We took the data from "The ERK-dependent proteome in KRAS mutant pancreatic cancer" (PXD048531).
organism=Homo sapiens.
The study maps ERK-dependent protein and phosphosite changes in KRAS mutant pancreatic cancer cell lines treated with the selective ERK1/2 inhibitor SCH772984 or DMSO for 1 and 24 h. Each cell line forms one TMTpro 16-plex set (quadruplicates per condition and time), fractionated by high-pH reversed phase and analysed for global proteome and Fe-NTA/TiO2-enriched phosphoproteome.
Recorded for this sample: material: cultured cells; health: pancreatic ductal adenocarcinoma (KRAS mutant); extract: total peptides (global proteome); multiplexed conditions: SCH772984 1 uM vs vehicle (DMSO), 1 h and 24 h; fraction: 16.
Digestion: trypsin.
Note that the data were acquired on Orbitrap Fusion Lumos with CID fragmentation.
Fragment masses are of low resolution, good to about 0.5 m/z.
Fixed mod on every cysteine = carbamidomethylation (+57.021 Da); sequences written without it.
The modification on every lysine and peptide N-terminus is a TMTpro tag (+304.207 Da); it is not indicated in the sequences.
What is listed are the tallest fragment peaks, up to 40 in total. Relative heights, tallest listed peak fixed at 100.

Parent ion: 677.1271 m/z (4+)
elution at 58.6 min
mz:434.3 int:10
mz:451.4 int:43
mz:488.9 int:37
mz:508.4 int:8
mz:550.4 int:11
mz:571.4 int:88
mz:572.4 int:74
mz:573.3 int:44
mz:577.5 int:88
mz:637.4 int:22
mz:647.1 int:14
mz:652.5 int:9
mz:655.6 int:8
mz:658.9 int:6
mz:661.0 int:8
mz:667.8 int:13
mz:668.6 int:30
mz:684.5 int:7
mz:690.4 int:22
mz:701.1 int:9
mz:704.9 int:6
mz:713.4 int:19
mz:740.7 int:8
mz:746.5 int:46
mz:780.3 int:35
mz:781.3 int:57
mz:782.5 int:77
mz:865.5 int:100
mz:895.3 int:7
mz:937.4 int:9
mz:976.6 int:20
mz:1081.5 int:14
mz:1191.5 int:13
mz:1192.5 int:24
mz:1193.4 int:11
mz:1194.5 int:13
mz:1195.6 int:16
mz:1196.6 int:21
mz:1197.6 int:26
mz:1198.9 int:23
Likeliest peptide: SCFQQNNNKPEISVK
Match confidence: fairly confident
Modified residues: only the fixed ones; Formula: C99[13C]21H196N26[15N]6O35S; Bonds covered: 6 of 14; Organism: Homo sapiens; Order taken from the database: S1-N7, P10-I12
Labelled peaks:
451.4	y1
550.4	y2
637.4	y3
976.6	y6
488.9	y6^2+
704.9	y7^2+
508.4	y8^3+
865.5	b9^2+
434.3	y1-NH3
937.4	b5-H2O